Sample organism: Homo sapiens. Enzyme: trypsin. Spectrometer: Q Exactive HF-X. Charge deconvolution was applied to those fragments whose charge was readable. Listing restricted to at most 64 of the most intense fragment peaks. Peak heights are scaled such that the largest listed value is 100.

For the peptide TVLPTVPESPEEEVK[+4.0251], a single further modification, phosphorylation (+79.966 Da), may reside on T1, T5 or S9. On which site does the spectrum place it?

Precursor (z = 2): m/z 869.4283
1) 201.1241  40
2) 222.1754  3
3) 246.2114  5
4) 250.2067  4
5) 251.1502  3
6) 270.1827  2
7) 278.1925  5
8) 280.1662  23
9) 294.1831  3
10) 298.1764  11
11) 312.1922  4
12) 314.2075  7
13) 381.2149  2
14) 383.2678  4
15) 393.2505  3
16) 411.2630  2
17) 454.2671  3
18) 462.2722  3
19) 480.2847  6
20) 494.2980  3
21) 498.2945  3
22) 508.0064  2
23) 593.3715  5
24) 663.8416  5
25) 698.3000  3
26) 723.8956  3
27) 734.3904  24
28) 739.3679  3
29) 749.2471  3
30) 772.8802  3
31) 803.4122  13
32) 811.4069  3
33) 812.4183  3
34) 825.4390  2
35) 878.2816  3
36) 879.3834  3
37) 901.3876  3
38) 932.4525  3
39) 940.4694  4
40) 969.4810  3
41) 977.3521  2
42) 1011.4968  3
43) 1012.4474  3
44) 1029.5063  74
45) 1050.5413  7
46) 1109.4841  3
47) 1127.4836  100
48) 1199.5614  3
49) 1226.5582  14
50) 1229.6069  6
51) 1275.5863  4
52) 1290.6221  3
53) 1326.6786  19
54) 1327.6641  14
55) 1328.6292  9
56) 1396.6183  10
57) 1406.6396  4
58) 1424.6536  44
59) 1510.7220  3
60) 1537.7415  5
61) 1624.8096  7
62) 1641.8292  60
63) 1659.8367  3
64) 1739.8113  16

The modified site is S9, giving TVLPTVPES[+79.9663]PEEEVK[+4.0251]. Fits S9, not T5: y7 at 901.3876, y9 at 1127.4836 and y10 at 1226.5582. What is seen for b2 at 201.1241, y9 at 1127.4836 and y12 at 1424.6536 fits S9 and does not fit T1.

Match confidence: 0.99
Ion assignments: 201.12 -> b2, 250.21 -> y2, 280.17 -> int(PTV-H2O), 294.18 -> int(LPT-H2O), 298.18 -> int(PTV), 312.19 -> int(LPT), 314.21 -> b3, 383.27 -> a4, 393.25 -> b4-H2O, 411.26 -> b4, 494.30 -> b5-H2O, 593.37 -> b6-H2O, 663.84 -> y12-H3PO4 2+, 734.39 -> y6, 803.41 -> y7-H3PO4, 901.39 -> y7, 932.45 -> y8-H3PO4, 1029.51 -> y9-H3PO4, 1109.48 -> y9-H2O, 1127.48 -> y9, 1226.56 -> y10, 1326.68 -> y12-H3PO4, 1406.64 -> y12-H2O, 1424.65 -> y12, 1537.74 -> y13